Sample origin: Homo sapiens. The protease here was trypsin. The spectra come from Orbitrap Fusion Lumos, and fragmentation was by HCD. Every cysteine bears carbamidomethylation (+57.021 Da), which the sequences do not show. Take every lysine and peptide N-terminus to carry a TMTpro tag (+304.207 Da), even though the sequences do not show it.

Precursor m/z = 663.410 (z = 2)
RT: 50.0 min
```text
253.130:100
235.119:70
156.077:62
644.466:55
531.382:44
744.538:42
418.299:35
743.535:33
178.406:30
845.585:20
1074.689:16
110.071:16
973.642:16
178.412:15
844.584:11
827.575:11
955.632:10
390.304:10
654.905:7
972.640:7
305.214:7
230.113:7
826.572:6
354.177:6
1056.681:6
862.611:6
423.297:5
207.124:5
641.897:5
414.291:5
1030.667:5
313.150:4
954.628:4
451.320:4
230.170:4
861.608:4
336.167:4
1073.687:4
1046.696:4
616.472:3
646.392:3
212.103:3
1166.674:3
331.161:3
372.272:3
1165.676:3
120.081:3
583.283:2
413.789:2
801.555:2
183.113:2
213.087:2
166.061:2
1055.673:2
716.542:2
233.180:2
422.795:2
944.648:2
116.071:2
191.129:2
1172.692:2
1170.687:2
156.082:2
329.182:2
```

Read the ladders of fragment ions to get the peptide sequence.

The precursor sits at m/z 663.410 with charge 2+, so the neutral mass is 1324.805 Da.

Take water plus a proton (19.018) as the start and read the y series from the C-terminus:
y1 156.077: +137.059 = H
y2 253.130: +97.053 = P
y3 354.177: +101.047 = T
y5 583.283: +229.106 = a mass that would fit Q + T
Whole peptide (MH+) minus the last y ion: 742.53 = a stretch of undetermined residues

The b-ion series, read from the N-terminus, with a start of 1.007 (one proton):
b1 418.299: +417.292 = L/I with the terminal +304.21
b2 531.382: +113.083 = L/I
b3 644.466: +113.084 = L/I
b4 743.535: +99.069 = V
b5 844.584: +101.049 = T
b6 972.640: +128.056 = Q
b7 1073.687: +101.047 = T
End of the b ladder to MH+ - H2O: 234.12 = a mass that would fit A + Y, or F + S, or H + P

Peptide match ILIVTQTPH; calc. mass 1324.804 Da. Telling L from I takes more than these masses.

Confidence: 0.99
Peak annotations:
253.13 → y(2)
235.12 → y(2)-H2O
156.08 → y(1)
644.47 → b(3)
531.38 → b(2)
418.30 → b(1)
743.54 → b(4)
110.07 → imm(H)
844.58 → b(5)
390.30 → a(1)
972.64 → b(6)
305.21 → whole tag
230.11 → internal-TQ
826.57 → b(5)-H2O
354.18 → y(3)
313.15 → internal-TQT-H2O
954.63 → b(6)-H2O
336.17 → y(3)-H2O
1073.69 → b(7)
616.47 → a(3)
212.10 → internal-TQ-H2O
331.16 → internal-TQT
583.28 → y(5)
1055.67 → b(7)-H2O
944.65 → a(6)
329.18 → internal-VTQ